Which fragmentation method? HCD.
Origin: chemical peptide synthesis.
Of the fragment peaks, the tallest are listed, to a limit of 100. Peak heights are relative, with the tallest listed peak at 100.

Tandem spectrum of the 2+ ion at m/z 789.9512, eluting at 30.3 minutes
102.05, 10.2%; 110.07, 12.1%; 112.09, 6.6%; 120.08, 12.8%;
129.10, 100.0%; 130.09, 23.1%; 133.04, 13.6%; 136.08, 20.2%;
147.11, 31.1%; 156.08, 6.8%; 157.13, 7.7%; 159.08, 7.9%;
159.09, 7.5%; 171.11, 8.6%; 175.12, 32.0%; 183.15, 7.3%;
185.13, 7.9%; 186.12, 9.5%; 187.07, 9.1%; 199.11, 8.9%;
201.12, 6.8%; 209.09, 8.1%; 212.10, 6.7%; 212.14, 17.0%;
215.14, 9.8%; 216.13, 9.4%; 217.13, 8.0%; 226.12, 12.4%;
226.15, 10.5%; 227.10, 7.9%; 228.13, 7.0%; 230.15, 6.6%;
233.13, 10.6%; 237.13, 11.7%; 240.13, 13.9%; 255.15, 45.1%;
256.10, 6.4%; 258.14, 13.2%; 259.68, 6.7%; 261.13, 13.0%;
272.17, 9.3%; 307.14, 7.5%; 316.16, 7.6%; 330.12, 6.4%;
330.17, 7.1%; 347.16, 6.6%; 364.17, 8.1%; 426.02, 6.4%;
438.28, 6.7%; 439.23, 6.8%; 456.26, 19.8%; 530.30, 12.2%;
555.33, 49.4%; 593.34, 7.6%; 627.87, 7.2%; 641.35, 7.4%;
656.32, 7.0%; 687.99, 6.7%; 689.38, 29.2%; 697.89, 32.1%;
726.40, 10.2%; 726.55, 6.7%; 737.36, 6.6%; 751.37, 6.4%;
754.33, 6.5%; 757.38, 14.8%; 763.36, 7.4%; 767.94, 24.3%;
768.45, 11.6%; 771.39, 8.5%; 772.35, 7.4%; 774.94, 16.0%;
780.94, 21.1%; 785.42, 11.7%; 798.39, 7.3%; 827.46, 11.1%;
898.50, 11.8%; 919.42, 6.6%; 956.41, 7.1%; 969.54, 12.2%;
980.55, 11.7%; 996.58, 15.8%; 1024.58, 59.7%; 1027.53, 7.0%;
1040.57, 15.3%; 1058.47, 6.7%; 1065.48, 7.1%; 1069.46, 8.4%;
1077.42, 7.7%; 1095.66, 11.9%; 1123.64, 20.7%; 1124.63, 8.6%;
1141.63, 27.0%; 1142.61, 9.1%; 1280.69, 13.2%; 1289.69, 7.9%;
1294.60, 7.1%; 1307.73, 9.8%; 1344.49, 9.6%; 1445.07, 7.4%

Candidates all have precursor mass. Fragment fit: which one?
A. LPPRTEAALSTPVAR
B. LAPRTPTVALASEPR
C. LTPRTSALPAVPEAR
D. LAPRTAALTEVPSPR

Option D, LAPRTAALTEVPSPR. Matching b and y ions: 1 for A, 8 for B, 2 for C and 15 for D.

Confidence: 0.99
Peaks accounted for: imm E 102.05; imm R-NH3 112.09; a2 157.13; y1 175.12; b2 185.13; y2-NH3 255.15; y2 272.17; b4 438.28; y4-NH3 439.23; y4 456.26; y5 555.33; b6-NH3 593.34; y13-NH3²⁺ 689.38; y13²⁺ 697.89; parent-H2O²⁺ 780.94; y7 785.42; y8 898.50; y9 969.54; b10 1024.58; y10 1040.57; a11 1095.66; b11 1123.64; y11 1141.63; y12-NH3 1280.69; b13 1307.73